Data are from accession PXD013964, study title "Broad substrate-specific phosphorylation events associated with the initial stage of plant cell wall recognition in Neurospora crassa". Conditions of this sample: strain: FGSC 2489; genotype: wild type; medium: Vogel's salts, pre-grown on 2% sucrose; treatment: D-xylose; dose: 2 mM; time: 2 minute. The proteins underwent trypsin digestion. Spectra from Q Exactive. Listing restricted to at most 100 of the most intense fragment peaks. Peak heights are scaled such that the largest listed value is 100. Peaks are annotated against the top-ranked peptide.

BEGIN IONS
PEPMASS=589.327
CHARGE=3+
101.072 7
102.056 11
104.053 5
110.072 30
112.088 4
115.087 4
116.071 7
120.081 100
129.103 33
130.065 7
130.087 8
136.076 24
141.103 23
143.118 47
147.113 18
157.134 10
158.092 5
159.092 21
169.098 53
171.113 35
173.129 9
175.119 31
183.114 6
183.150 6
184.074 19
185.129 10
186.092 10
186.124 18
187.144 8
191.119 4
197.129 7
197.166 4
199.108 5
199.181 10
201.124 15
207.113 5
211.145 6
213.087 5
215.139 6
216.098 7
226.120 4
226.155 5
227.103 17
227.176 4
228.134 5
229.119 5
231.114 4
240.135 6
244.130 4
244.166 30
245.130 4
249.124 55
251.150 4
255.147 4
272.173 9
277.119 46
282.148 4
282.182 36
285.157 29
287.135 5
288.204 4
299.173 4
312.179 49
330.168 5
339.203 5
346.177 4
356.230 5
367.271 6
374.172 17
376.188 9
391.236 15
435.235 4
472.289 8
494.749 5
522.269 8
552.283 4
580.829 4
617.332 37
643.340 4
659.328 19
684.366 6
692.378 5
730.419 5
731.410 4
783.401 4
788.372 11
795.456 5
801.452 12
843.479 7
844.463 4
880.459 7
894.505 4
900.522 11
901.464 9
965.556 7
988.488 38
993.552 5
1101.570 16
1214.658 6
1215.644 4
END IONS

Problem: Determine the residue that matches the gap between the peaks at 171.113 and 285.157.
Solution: The separation is 114.044, consistent with asparagine (N) at residue mass 114.043.

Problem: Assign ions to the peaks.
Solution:
y1 +R 175.119
y2 +P 272.173
y3 +Y 435.235
y4 +S 522.269
y5 +H 659.328
y5²⁺ 330.168
y6 +E 788.372
y7 +L 901.464
y8 +S 988.488
y8²⁺ 494.749
y9 +I 1101.570
y10 +L 1214.658
b2 +GL 171.113
b3 +N 285.157
y1-NH3 158.092
y2-NH3 255.147
a2 143.118
internal PAL 282.182
imm(E) 102.056
imm(H) 110.072
imm(R-NH3) 112.088
imm(Y) 136.076

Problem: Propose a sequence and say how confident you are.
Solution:
1. GLNVPALISLEHSYPR - very strong

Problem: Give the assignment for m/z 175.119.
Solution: m/z 175.119, ion y1, the last residue (R), charge 1+.